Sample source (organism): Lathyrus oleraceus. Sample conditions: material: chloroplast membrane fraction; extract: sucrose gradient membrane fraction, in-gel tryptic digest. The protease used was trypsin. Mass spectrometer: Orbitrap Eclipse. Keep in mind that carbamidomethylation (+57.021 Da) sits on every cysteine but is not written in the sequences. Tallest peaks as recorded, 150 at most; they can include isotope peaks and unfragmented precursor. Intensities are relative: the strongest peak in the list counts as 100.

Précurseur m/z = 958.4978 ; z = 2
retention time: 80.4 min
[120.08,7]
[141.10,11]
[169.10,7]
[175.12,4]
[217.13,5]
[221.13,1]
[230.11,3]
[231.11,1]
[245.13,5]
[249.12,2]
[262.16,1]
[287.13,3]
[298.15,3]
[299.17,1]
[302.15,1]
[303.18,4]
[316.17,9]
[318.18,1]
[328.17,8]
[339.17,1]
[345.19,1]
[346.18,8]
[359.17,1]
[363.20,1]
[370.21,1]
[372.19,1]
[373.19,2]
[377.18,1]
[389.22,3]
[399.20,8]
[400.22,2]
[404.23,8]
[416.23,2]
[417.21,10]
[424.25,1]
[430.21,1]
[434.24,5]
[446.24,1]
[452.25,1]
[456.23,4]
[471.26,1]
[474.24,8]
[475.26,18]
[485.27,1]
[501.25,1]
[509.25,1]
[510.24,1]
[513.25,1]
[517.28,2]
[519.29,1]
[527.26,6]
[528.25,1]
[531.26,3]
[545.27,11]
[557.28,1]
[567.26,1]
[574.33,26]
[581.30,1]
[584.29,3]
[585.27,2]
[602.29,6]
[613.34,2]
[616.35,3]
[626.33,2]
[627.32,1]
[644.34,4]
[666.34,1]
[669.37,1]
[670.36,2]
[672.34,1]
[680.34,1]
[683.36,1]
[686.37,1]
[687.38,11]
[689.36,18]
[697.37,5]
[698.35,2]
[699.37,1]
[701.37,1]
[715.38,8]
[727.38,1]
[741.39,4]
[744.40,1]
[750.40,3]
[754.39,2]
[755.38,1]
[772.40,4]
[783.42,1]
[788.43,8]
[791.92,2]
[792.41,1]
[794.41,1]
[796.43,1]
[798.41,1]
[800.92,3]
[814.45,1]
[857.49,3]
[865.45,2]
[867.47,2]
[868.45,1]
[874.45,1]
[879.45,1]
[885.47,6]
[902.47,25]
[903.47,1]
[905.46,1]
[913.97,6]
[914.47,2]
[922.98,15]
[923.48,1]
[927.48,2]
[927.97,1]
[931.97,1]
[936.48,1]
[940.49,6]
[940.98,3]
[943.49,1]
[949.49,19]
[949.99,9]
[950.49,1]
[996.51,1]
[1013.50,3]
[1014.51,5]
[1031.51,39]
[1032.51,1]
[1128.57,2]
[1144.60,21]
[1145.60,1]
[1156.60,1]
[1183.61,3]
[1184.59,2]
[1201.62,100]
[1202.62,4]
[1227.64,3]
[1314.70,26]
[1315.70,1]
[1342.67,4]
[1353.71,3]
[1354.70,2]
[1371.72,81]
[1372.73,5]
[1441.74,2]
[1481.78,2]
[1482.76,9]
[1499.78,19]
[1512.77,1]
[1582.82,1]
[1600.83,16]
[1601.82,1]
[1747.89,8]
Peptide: APFTQGLGLENVDVATQR
Reliability: 0.99
Chemical formula: C83H134N24O28
Bonds covered: 17 of 17
Protein match: dihydrolipoyl dehydrogenase (KIW84_040884, A0A9D4X8H0)
Organism: Pisum sativum
Observed mass: 1914.981 Da
Residues whose order the peaks leave open: none
Ions assigned: imm F at 120.08, a2 at 141.10, b2 at 169.10, y1 at 175.12, PF-CO internal at 217.13, FT-CO internal at 221.13, TQ internal at 230.11, FT-H2O internal at 231.11, PF internal at 245.13, FT internal at 249.12, TQG internal at 287.13, b3-H2O at 298.15, QGL internal at 299.17, y2 at 303.18, b3 at 316.17, PFT-H2O internal at 328.17, PFT internal at 346.18, FTQ-H2O internal at 359.17, FTQ internal at 377.18, a4 at 389.22, b4-H2O at 399.20, TQGL internal at 400.22, y3 at 404.23, b4 at 417.21, PFTQ internal at 474.24, y4 at 475.26, a5 at 517.28, b5-H2O at 527.26, b5-NH3 at 528.25, PFTQG internal at 531.26, b5 at 545.27, y5 at 574.33, b6-H2O at 584.29, b6-NH3 at 585.27, b6 at 602.29, PFTQGL internal at 644.34, y6-NH3 at 672.34, y13²⁺ at 686.37, a7 at 687.38, y6 at 689.36, b7-H2O at 697.37, b7-NH3 at 698.35, b7 at 715.38, y14-H2O²⁺ at 741.39, a8 at 744.40, y14²⁺ at 750.40, b8-H2O at 754.39, b8-NH3 at 755.38, b8 at 772.40, y7 at 788.43, y15-H2O²⁺ at 791.92, y15-NH3²⁺ at 792.41, y15²⁺ at 800.92, y16-H2O²⁺ at 865.45, b9-H2O at 867.47, b9-NH3 at 868.45, y16²⁺ at 874.45, y8 at 902.47, y8+i at 903.47, y17-H2O²⁺ at 913.97, y17²⁺ at 922.98, y17²⁺+i at 923.48, precursor-H2O²⁺ at 949.49, b10-H2O at 996.51, y9-H2O at 1013.50, y9 at 1031.51, y9+i at 1032.51, b11 at 1128.57, y10 at 1144.60, y10+i at 1145.60, y11-H2O at 1183.61, y11-NH3 at 1184.59, y11 at 1201.62, y11+i at 1202.62, b12 at 1227.64, y12 at 1314.70, y12+i at 1315.70, b13 at 1342.67, y13-H2O at 1353.71, y13 at 1371.72, y13+i at 1372.73, b14 at 1441.74, y14-H2O at 1481.78, y14-NH3 at 1482.76, y14 at 1499.78, b15 at 1512.77, y15-H2O at 1582.82, y15 at 1600.83, y16 at 1747.89